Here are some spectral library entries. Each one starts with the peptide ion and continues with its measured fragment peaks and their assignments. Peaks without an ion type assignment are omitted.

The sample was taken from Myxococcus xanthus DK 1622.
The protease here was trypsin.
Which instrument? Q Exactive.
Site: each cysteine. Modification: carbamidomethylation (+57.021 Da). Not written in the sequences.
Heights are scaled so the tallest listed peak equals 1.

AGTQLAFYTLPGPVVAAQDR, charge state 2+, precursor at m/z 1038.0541
m=175.119 i=0.10 <y1> | m=212.103 i=0.07 <b3-H2O> | m=230.114 i=0.05 <b3> | m=242.150 i=0.03 <QL internal> | m=287.135 i=0.03 <GTQ internal> |
m=313.189 i=0.03 <QLA internal> | m=340.162 i=0.05 <b4-H2O> | m=358.173 i=0.04 <b4> | m=453.244 i=0.04 <b5-H2O> | m=471.255 i=0.08 <b5> |
m=489.245 i=0.03 <y4> | m=524.282 i=0.07 <b6-H2O> | m=542.296 i=0.06 <b6> | m=560.280 i=0.03 <y5> | m=671.354 i=0.05 <b7-H2O> |
m=689.359 i=0.05 <b7> | m=855.471 i=0.04 <y8> | m=912.489 i=0.05 <y9> | m=935.467 i=0.05 <b9-H2O> | m=953.479 i=0.03 <b9> |
m=992.521 i=0.04 <y10-NH3> | m=1009.542 i=1.00 <y10> | m=1048.556 i=0.04 <b10-H2O> | m=1122.629 i=0.14 <y11> | m=1223.674 i=0.25 <y12> |
m=1386.741 i=0.22 <y13> | m=1533.807 i=0.23 <y14> | m=1604.846 i=0.15 <y15> | m=1717.933 i=0.04 <y16>
Certainty: firm, 99%

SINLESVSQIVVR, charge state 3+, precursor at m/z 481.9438
m=101.072 i=0.11 <Q immonium> | m=102.055 i=0.06 <E immonium> | m=158.092 i=0.06 <y1-NH3> | m=173.129 i=1.00 <a2> | m=175.119 i=0.40 <y1> |
m=183.112 i=0.06 <b2-H2O> | m=200.139 i=0.34 <IN-CO internal> | m=201.124 i=0.26 <b2> | m=216.097 i=0.16 <SQ internal> | m=228.135 i=0.23 <IN internal> |
m=257.160 i=0.08 <y2-NH3> | m=274.188 i=0.16 <y2> | m=315.166 i=0.24 <b3> | m=329.184 i=0.06 <SQI internal> | m=357.176 i=0.11 <NLE internal> |
m=373.256 i=0.52 <y3> | m=428.251 i=0.11 <b4> | m=486.340 i=0.48 <y4> | m=597.372 i=0.09 <y5-NH3> | m=614.400 i=0.18 <y5> |
m=626.314 i=0.07 <b6-H2O> | m=684.400 i=0.08 <y6-NH3> | m=701.432 i=0.40 <y6> | m=887.530 i=0.18 <y8> | m=1016.570 i=0.10 <y9>
Certainty: firm, 99%

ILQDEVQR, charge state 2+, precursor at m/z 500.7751
m=72.082 i=0.12 <V immonium> | m=84.045 i=0.09 <E-H2O immonium> | m=86.097 i=1.00 <L/I immonium> | m=101.072 i=0.13 <Q immonium> | m=102.055 i=0.09 <E immonium> |
m=175.119 i=0.34 <y1> | m=199.180 i=0.37 <a2> | m=227.175 i=0.10 <b2> | m=303.179 i=0.06 <y2> | m=378.685 i=0.08 <y6-H2O 2+> |
m=531.287 i=0.10 <y4> | m=646.316 i=0.18 <y5> | m=757.350 i=0.06 <y6-NH3> | m=774.374 i=0.30 <y6> | m=887.459 i=0.08 <y7>
Certainty: firm, 99%

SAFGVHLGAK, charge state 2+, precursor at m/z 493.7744
m=72.082 i=0.29 <V immonium> | m=84.082 i=0.05 <K-NH3 immonium> | m=86.097 i=1.00 <L/I immonium> | m=110.072 i=0.06 <H immonium> | m=120.081 i=0.56 <F immonium> |
m=129.102 i=0.07 <y1-H2O> | m=130.086 i=0.05 <y1-NH3> | m=131.082 i=0.42 <a2> | m=143.118 i=0.05 <LG-CO internal> | m=147.113 i=0.08 <y1> |
m=159.076 i=0.18 <b2> | m=171.113 i=0.09 <LG internal> | m=242.150 i=0.26 <LGA internal> | m=275.171 i=0.07 <y3> | m=294.156 i=0.04 <GVH internal> |
m=341.206 i=0.05 <y7 2+> | m=388.256 i=0.07 <y4> | m=414.740 i=0.22 <y8 2+> | m=525.316 i=0.12 <y5> | m=681.405 i=0.22 <y7> |
m=828.473 i=0.11 <y8>
Certainty: firm, 99%

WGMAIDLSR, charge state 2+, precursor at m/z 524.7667
m=86.097 i=0.22 <L/I immonium> | m=104.053 i=0.16 <M immonium> | m=158.092 i=0.04 <y1-NH3> | m=159.092 i=1.00 <W immonium> | m=175.119 i=0.15 <y1> |
m=229.117 i=0.05 <ID internal> | m=244.108 i=0.41 <b2> | m=262.151 i=0.05 <y2> | m=375.150 i=0.07 <b3> | m=375.235 i=0.29 <y3> |
m=490.262 i=0.24 <y4> | m=516.253 i=0.27 <precursor-NH3 2+> | m=603.346 i=0.21 <y5> | m=674.383 i=0.36 <y6> | m=805.426 i=0.23 <y7> |
m=862.445 i=0.46 <y8>
Certainty: firm, 99%